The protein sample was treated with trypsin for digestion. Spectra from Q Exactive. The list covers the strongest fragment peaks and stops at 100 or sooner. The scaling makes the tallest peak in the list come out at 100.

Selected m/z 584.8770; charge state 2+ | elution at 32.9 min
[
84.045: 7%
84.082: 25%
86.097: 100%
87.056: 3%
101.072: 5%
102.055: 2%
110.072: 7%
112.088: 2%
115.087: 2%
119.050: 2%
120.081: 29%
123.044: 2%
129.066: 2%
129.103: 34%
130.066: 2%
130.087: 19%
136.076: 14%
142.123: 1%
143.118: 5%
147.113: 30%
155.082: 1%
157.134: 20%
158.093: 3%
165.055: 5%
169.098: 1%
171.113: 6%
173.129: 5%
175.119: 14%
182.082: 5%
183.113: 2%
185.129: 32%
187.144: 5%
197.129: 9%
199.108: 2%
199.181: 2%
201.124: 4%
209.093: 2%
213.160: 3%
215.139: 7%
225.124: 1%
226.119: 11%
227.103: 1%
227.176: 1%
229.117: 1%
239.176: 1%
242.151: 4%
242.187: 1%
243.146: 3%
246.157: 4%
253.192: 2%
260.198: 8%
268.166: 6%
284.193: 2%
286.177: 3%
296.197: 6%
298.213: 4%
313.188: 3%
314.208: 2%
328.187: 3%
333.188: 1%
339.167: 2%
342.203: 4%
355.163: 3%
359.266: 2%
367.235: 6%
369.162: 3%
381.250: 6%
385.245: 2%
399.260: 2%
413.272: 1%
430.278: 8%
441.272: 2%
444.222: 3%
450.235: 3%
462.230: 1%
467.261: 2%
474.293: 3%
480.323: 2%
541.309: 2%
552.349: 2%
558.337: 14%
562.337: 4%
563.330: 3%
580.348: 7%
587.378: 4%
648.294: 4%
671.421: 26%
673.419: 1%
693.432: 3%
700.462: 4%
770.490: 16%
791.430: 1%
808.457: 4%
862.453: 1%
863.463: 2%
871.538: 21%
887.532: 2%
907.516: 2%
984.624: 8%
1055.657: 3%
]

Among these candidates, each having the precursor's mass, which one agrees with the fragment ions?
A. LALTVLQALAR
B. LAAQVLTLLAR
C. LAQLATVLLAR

A = LALTVLQALAR. b and y ions matched to peaks: 12 for A, 5 for B and 6 for C.

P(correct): 99%
Fragment annotation: {"84.045": "Imm-Q-NH3", "86.097": "Imm-L/I", "101.072": "Imm-Q", "112.088": "Imm-R-NH3", "157.134": "a2", "158.093": "y1-NH3", "173.129": "TV-CO internal", "175.119": "y1", "183.113": "TV-H2O internal", "185.129": "b2", "187.144": "LT-CO internal", "197.129": "LT-H2O internal", "201.124": "TV internal", "213.160": "VL internal", "215.139": "LT internal", "242.151": "LQ internal", "246.157": "y2", "268.166": "ALT-H2O internal", "286.177": "ALT internal", "296.197": "LTV-H2O internal", "298.213": "b3", "313.188": "LQA internal", "314.208": "LTV internal", "381.250": "b4-H2O", "385.245": "ALTV internal", "399.260": "b4", "430.278": "y4", "480.323": "b5-H2O", "541.309": "y5-NH3", "558.337": "y5", "671.421": "y6", "770.490": "y7", "871.538": "y8", "984.624": "y9", "1055.657": "y10"}